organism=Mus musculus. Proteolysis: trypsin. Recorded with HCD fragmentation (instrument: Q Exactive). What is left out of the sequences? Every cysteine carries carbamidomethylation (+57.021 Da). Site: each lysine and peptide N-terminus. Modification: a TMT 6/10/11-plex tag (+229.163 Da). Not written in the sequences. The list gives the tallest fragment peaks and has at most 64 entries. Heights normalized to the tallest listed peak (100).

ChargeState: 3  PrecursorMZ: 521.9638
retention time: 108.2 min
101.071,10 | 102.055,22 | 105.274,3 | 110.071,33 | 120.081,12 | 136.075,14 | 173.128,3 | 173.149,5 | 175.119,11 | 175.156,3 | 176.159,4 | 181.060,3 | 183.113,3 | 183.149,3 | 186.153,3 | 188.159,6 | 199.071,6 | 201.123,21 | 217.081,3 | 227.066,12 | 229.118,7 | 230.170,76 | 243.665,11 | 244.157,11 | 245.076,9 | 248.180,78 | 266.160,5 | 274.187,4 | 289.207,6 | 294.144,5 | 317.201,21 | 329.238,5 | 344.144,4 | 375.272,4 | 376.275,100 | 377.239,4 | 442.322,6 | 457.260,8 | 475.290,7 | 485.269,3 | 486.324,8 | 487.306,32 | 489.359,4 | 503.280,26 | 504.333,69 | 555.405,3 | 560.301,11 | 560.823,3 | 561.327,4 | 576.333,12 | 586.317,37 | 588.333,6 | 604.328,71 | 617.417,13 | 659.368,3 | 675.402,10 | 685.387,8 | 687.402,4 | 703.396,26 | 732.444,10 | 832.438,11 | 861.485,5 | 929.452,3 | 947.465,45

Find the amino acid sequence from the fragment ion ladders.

The precursor sits at m/z 521.9638 with charge 3+, so the neutral mass is 1562.870 Da.

Take water plus a proton (19.018) as the start and read the y series from the C-terminus:
y1 376.275: +357.257 = K(+229.16)
y2 504.333: +128.058 = Q
y3 617.417: +113.084 = L/I
y4 732.444: +115.027 = D
y5 861.485: +129.041 = E
What is left from the last y ion to MH+: 702.39 = residues not identified by this step

b ions in order from the N-terminus, measured from a proton (1.007):
b1 317.201: +316.194 = S with the terminal +229.16
b2 503.280: +186.079 = W
b3 604.328: +101.048 = T
b4 703.396: +99.068 = V
b5 832.438: +129.042 = E
b6 947.465: +115.027 = D
(MH+ - H2O) less the final b ion: 598.40 = residues not identified by this step

Match = SWTVEDLQK, mass (calc.) = 1562.871 Da. Caveat: nothing in these steps tells L from I.

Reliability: 0.99
Peak assignments: imm. Q (101.071) | imm. E (102.055) | int TV-CO (173.128) | int TV-H2O (183.113) | int TV (201.123) | int ED-CO (217.081) | int ED-H2O (227.066) | int VE (229.118) | tag ion (230.170) | y2-NH3^2 (244.157) | int ED (245.076) | a1 (289.207) | b1 (317.201) | int VED (344.144) | y1 (376.275) | a2 (475.290) | b2-H2O (485.269) | y2-H2O (486.324) | y2-NH3 (487.306) | b2 (503.280) | y2 (504.333) | a3 (576.333) | b3-H2O (586.317) | b3 (604.328) | y3 (617.417) | a4 (675.402) | b4-H2O (685.387) | b4 (703.396) | y4 (732.444) | b5 (832.438) | y5 (861.485) | b6-H2O (929.452) | b6 (947.465)